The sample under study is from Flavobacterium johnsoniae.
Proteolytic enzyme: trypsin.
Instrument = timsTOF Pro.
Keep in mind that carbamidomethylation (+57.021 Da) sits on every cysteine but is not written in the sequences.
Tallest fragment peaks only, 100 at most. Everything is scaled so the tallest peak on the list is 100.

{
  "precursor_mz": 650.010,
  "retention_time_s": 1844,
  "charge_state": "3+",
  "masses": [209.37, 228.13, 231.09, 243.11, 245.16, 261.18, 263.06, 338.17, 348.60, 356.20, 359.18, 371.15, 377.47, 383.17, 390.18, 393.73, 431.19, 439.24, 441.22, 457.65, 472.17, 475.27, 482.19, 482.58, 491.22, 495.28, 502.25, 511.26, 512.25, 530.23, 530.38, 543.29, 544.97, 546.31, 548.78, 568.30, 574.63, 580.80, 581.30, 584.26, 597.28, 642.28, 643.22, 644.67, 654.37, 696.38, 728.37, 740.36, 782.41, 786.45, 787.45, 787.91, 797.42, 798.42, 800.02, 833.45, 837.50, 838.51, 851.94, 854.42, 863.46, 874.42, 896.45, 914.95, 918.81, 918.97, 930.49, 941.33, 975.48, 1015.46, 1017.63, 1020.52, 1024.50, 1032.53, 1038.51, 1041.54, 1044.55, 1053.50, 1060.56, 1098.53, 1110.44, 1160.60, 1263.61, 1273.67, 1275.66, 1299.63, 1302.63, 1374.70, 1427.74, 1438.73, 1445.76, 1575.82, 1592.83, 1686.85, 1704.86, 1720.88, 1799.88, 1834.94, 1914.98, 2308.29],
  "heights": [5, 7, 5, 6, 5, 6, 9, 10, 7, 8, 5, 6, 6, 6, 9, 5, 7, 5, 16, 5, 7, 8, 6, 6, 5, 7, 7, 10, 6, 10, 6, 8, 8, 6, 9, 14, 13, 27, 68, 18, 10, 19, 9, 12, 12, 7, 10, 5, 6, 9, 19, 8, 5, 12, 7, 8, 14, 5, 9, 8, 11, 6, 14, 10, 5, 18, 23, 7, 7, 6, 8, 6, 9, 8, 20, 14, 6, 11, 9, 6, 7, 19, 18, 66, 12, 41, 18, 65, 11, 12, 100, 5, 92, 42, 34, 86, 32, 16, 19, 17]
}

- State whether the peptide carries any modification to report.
  None to report.

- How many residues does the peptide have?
  The peptide is 18 residues long.

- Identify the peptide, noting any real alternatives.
  LNQFATITEGSGPSKLER
Confidence: 99%
Close rivals: none

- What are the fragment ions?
  y14 = 1445.76; y15 = 1592.83; y16 = 1720.88; y12 = 1273.67; y13 = 1374.70; b13-NH3 = 1299.63; y11(2+) = 580.80; y9 = 930.49; y11 = 1160.60; y17 = 1834.94; y10-H2O = 1041.54; y14-H2O = 1427.74; y16-H2O(2+) = 851.94; y7 = 786.45; int NQF = 390.18; b3 = 356.20; y15-H2O(2+) = 787.91; b2 = 228.13; int NQ = 243.11; y15-NH3 = 1575.82; y7(2+) = 393.73

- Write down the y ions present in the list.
  y7, y9, y11, y12, y13, y14, y15, y16 and y17.

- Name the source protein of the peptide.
  Hydrophobic/amphiphilic exporter-1, HAE1 family (SAMN05444388_101682, A0A1M5H3U1), residues 791 to 808.

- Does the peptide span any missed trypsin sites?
  1 left uncut: after K15.